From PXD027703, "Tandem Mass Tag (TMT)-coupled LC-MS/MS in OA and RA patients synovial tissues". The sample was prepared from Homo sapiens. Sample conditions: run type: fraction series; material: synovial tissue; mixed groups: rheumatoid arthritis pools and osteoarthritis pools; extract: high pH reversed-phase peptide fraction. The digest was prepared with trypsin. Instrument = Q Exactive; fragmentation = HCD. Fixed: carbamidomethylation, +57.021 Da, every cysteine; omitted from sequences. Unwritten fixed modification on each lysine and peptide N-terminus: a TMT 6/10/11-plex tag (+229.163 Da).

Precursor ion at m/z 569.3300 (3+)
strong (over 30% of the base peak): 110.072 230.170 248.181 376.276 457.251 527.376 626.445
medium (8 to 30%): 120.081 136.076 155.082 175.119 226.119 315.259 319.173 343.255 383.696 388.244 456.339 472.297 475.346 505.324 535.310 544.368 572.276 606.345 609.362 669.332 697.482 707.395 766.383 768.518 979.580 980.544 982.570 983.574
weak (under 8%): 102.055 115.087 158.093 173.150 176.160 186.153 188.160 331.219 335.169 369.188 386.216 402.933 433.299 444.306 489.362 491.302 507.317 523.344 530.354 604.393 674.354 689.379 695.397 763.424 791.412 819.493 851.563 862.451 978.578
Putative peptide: LLAVAATAPPDAPNR (very strong, 99%)
Elemental formula: C73[13C]4H129N20[15N]O22; Mass error: -2.6 ppm; Intensity explained: 42%; Bond coverage: 12 of 14; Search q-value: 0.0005; Protein: Vinculin (VCL, P18206); Protein positions: 608-622; Taxon: Homo sapiens
Identified fragments: 158.09 [y1-NH3], 175.12 [y1], 230.17 [cleaved tag], 315.26 [a1], 335.17 [y6²⁺], 343.26 [b1], 369.19 [y3-NH3], 383.70 [y7²⁺], 386.22 [y3], 456.34 [b2], 457.25 [y4], 527.38 [b3], 572.28 [y5], 626.45 [b4], 669.33 [y6], 697.48 [b5], 766.38 [y7], 768.52 [b6], 851.56 [b7-H2O]